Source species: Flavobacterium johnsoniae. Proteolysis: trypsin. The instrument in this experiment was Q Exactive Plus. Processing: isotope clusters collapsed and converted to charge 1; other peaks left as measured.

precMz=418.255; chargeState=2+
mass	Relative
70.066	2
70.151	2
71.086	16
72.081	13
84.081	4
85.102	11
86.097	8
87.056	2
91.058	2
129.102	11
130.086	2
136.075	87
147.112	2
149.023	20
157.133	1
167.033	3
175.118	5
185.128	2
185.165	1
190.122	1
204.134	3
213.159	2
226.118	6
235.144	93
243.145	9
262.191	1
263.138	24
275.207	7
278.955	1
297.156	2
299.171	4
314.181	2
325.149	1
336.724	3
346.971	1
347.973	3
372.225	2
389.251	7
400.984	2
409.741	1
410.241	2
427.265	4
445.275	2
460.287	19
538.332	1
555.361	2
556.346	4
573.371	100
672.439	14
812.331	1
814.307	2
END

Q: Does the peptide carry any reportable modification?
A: No.

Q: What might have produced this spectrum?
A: YVLANKK
Confidence in the match: 99%

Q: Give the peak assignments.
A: 147.112: y1 | 275.207: y2 | 389.251: y3 | 460.287: y4 | 573.371: y5 | 672.439: y6 | 336.724: y6 2+ | 263.138: b2 | 129.102: y1-H2O | 130.086: y1-NH3 | 372.225: y3-NH3 | 556.346: y5-NH3 | 235.144: a2 | 409.741: precursor-NH3 2+ | 157.133: int. LA-CO | 185.128: int. LA | 185.165: int. VL-CO | 213.159: int. VL | 243.145: int. NK | 299.171: int. LAN | 314.181: int. ANK | 427.265: int. LANK | 72.081: imm. V | 84.081: imm. K-NH3 | 86.097: imm. L/I | 87.056: imm. N | 136.075: imm. Y

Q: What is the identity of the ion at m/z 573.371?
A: Identity of m/z 573.371: y5 - the last 5 residues (LANKK), charge 1+.